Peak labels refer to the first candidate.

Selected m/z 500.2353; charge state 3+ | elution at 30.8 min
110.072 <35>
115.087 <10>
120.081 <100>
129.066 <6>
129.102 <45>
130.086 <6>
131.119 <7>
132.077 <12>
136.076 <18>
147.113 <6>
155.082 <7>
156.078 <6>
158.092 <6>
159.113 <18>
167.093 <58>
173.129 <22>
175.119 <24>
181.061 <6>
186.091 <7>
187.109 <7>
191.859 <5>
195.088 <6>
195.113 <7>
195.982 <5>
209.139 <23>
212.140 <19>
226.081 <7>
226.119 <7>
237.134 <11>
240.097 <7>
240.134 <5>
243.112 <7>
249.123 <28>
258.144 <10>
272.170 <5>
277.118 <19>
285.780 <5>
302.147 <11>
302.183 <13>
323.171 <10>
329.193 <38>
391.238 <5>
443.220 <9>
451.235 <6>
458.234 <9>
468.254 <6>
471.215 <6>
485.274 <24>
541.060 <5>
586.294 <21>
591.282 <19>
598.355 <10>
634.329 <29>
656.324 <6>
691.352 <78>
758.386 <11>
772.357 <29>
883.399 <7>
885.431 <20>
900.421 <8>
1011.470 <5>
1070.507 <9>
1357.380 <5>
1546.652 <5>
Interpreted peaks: 120.081 = imm. F | 329.193 = y_3 | 772.357 = y_7 | 249.123 = a_2 | 175.119 = y_1 | 586.294 = y_5 | 277.118 = b_2 | 323.171 = internal PPQ | 458.234 = y_4 | 900.421 = y_8 | 883.399 = y_8-17 | 158.092 = y_1-17 | 471.215 = b_4 | 272.170 = y_2
Candidate sequences: {"FEPPQQGEQEGPR": "very strong"}
Mods: none
Molecular formula: C64H95N19O23
Explained intensity: 32%
Cleavages seen: 9 of 12
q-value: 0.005
Order taken from the database: F1-E2, G7-E8

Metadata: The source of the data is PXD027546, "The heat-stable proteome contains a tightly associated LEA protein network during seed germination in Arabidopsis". Taxonomy: Arabidopsis thaliana. The study follows Arabidopsis seed germination over 72 hours, from dry seed through 24, 36, 48, 60 and 72 hours after imbibition. It focuses on the heat-stable proteome, including late embryogenesis abundant proteins, alongside primary metabolites. Three biological replicates per time point were used for proteomics. Recorded for this sample: strain: Col-0; genotype: wild type; extract: heat-stable protein fraction. Digestion was done with trypsin. Instrument used: Q Exactive HF. Fragmentation used: HCD.